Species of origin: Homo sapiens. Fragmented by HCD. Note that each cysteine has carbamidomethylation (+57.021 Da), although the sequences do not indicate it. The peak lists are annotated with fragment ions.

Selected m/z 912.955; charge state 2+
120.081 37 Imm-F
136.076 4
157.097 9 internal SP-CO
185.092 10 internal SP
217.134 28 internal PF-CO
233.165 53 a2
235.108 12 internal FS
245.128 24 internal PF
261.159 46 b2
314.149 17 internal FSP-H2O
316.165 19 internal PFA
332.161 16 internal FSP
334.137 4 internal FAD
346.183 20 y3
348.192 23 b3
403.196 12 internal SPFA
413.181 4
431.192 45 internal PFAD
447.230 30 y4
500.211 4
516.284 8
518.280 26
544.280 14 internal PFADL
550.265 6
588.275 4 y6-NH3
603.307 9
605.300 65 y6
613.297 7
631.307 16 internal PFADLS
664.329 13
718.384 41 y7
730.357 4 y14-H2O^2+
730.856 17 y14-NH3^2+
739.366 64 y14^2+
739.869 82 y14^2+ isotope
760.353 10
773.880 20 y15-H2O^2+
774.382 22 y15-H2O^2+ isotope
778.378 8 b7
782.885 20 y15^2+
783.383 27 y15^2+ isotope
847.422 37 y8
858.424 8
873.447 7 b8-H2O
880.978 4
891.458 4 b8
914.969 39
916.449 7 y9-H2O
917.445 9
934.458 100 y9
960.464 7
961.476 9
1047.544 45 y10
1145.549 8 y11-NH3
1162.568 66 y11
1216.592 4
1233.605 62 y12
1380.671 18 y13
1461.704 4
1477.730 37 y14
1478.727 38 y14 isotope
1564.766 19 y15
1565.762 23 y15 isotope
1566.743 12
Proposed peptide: IFSPFADLSELSATGRN, very strong, 99%
Mods: none
Monoisotopic mass: 1823.9054 Da
Backbone bonds with an ion: 12 of 16
From protein: Protein Z-dependent protease inhibitor (SERPINA10, Q9UK55)
Protein positions: 360-376
Protein's organism: Homo sapiens
Residues the ladder does not order: I1-F2, S12-A13, G15-N17